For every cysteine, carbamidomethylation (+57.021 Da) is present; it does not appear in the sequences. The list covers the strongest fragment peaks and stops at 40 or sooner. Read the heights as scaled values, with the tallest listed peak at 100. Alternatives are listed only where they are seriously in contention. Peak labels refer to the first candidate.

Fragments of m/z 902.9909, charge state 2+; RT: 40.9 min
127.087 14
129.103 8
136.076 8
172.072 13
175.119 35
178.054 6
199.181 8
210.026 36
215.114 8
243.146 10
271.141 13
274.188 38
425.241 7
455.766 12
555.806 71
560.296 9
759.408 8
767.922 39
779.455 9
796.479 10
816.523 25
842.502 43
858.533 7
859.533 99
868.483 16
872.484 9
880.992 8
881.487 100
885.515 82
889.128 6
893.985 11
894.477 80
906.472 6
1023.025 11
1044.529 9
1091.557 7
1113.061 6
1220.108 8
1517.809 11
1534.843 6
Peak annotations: 175.119 (y_1 +R), 796.479 (y_7), 455.766 (y_8++ +N), 555.806 (y_10++ +AE), 1534.843 (y_14), 767.922 (y_14++), 172.072 (b_2 +[Carbamyl]-GA), 271.141 (b_3 +V), 779.455 (y_7-NH3), 1517.809 (y_14-NH3), 759.408 (y_14-NH3++), 243.146 (a_3), 893.985 (prec-H2O++), 894.477 (prec-NH3++), 425.241 (PVLD internal)
Candidate sequences:
#1 [Carbamyl]-GAVPVLDAENPPARLSR | low

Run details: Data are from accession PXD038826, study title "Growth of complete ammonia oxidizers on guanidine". The sample originates from Candidatus Nitrospira inopinata. Digestion: trypsin. Recorded with HCD fragmentation (instrument: Q Exactive HF).